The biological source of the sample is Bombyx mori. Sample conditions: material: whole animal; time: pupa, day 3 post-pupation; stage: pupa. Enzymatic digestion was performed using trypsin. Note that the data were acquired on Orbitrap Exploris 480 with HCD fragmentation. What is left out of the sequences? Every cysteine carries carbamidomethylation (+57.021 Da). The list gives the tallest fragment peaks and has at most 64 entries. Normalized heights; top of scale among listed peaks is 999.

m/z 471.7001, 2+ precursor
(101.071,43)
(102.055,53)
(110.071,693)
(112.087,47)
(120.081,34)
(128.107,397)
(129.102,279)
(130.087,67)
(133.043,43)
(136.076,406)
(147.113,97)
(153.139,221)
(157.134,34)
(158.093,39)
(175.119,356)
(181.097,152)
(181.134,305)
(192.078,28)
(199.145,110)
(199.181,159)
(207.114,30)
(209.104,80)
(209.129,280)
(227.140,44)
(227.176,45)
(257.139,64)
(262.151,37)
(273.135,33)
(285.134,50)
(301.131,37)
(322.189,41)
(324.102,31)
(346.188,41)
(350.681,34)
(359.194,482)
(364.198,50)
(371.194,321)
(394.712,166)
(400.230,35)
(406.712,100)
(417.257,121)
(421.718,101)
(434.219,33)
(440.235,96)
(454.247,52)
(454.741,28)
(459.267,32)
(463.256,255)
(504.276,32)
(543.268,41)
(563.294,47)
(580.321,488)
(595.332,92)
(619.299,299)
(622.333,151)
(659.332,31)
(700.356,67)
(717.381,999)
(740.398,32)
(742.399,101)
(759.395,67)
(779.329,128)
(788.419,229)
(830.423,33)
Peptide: YCGQVCR
Conf.: probable
Competing matches: none
Modifications: only the fixed ones | Stretches of unproven order: G3-Q4, V5-C6
Peak identities: imm(Q) = 101.071; imm(R-NH3) = 112.087; imm(C(cam)) = 133.043; imm(Y) = 136.076; y1-NH3 = 158.093; y1 = 175.119; b2 = 324.102; y3 = 434.219; y5 = 619.299; y6 = 779.329